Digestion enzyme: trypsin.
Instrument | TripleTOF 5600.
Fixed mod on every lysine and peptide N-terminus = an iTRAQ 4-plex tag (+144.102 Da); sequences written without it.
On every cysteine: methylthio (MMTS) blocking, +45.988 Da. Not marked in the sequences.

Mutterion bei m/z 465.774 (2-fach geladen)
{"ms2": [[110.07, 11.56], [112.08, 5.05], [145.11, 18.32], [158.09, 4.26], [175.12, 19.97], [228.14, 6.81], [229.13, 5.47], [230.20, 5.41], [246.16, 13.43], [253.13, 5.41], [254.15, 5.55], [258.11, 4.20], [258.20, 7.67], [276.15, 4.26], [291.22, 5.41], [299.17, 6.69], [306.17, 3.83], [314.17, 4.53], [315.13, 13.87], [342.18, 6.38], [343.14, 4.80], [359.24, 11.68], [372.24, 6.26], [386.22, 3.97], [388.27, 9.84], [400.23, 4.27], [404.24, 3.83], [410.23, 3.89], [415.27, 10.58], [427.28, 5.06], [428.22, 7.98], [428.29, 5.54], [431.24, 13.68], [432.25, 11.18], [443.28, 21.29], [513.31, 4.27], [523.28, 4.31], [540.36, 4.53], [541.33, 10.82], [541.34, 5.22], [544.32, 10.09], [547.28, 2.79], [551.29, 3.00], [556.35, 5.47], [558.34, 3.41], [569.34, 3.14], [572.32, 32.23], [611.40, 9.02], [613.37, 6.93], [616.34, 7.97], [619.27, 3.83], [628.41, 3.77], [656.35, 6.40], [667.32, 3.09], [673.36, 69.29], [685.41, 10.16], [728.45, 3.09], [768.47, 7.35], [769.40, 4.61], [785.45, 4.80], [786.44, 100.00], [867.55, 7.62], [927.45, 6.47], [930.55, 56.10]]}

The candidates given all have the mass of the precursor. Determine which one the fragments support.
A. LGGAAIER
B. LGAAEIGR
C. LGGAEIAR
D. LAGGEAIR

The answer is C, LGGAEIAR.

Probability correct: 99%
Interpreted peaks:
m/z 158.09: y1-NH3
m/z 175.12: y1
m/z 229.13: y2-NH3
m/z 230.20: a1
m/z 246.16: y2
m/z 258.20: b1
m/z 314.17: AEI internal
m/z 315.13: GGAE internal
m/z 359.24: y3
m/z 372.24: b3
m/z 443.28: b4
m/z 572.32: b5
m/z 616.34: y6
m/z 673.36: y7
m/z 685.41: b6
m/z 930.55: p